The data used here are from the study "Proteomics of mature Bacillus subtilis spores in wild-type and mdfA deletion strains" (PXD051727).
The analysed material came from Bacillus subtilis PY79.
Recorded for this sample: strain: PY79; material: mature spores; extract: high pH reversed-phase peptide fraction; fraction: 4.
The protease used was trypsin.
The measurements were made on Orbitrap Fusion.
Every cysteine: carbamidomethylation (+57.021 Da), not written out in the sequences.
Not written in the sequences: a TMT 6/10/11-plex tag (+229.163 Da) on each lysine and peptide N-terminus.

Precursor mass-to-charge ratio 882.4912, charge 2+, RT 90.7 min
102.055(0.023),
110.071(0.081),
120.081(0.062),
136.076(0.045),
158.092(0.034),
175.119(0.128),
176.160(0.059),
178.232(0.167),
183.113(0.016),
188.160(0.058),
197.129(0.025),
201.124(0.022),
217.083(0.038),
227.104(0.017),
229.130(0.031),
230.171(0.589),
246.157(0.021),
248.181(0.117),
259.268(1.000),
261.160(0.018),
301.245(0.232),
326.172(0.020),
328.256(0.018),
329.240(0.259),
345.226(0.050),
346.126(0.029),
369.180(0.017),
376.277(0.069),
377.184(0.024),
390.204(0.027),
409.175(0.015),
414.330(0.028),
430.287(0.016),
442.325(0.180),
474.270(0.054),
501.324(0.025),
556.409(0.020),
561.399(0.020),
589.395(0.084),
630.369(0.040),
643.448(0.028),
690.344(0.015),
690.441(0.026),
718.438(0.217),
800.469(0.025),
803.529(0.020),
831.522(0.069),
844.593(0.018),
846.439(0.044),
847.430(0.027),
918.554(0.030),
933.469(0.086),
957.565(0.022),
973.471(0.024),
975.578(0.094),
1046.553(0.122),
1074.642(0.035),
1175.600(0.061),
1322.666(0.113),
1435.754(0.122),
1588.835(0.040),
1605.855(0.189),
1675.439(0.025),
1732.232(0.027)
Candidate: VLFEISGVSEEVAR
How sure: 0.99
Modifications: only the fixed ones | Formula: C76[13C]4H131N18[15N]O25 | Theoretical neutral mass: 1762.9668 Da | Mass error: +0.6 ppm | Share of listed intensity explained: 58% | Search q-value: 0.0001 | Source protein: Large ribosomal subunit protein uL16 (rplP, P14577) | Observed mass: 1762.968 Da | Stretches of unproven order: S9-E10
Fragment annotation: y1 = 175.119; y2 = 246.157; y3 = 345.226; y4 = 474.270; y6 = 690.344; y8 = 846.439; y9 = 933.469; y10 = 1046.553; y11 = 1175.600; y12 = 1322.666; y13 = 1435.754; b1 = 329.240; b2 = 442.325; b3 = 589.395; b4 = 718.438; b5 = 831.522; b6 = 918.554; b7 = 975.578; b8 = 1074.642; y1-NH3 = 158.092; y2-NH3 = 229.130; b7-H2O = 957.565; a1 = 301.245; a2 = 414.330; a3 = 561.399; a4 = 690.441; a5 = 803.529; internal IS-H2O = 183.113; internal IS = 201.124; internal SE = 217.083; internal LF = 261.160; internal SEE = 346.126; internal LFE = 390.204; imm E = 102.055; imm F = 120.081; cleaved tag = 230.171